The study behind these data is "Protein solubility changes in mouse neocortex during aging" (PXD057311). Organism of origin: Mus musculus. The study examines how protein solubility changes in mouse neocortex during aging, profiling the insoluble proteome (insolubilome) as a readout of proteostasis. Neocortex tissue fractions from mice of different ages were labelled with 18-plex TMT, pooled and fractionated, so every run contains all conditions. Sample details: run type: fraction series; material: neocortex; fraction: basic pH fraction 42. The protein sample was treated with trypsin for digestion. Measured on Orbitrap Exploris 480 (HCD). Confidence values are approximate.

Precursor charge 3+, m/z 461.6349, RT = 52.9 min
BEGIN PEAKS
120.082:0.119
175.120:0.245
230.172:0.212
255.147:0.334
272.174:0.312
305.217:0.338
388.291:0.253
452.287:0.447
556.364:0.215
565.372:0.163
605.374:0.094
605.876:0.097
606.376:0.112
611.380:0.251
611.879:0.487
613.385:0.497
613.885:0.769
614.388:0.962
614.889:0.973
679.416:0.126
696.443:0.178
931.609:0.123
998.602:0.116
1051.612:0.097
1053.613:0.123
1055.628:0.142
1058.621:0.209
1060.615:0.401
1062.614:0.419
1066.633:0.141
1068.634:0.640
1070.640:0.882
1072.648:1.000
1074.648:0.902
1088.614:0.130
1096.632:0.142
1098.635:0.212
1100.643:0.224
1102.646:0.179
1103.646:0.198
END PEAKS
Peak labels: 120.082 [imm(F)] | 175.120 [y1] | 305.217 [tag ion] | 452.287 [b1] | 565.372 [b2] | 931.609 [y7]
Sequences that fit:
#1 [TMTpro]-FLRAFRLR [tentative, 55%]
#2 [TMTpro]-LRPRAGRPR [speculative, 5%]
#3 another sequence or form [tentative, 40%]
Precursor neutral mass: 1381.883 Da